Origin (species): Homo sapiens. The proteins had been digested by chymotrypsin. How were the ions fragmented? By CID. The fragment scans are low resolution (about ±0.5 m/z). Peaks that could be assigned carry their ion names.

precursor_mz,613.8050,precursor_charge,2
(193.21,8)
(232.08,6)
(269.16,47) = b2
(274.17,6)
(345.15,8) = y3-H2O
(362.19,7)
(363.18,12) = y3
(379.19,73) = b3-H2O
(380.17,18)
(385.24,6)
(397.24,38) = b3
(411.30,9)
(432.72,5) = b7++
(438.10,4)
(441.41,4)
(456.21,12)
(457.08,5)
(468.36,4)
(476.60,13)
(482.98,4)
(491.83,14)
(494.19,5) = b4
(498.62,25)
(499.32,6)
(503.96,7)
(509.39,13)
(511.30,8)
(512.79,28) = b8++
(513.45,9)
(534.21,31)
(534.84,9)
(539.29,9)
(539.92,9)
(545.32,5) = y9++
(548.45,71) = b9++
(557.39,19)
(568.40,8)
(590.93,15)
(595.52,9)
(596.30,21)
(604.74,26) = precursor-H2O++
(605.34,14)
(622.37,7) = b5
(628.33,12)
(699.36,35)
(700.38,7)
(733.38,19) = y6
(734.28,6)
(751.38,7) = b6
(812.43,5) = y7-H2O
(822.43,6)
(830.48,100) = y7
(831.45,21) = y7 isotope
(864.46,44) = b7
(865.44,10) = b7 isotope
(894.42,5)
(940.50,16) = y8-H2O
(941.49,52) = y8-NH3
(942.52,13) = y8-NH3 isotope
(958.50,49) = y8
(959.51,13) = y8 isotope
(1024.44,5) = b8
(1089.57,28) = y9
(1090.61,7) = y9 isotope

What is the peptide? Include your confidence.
{"HMQPKEIC[Carbamidomethyl]AL": "99%"}

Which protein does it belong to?
Prosaposin (PSAP, P07602), residues 258 to 267.

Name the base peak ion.
m/z 830.48, ion y7, the last 7 residues (PKEICAL), charge 1+.

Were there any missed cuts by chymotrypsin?
Count: 0.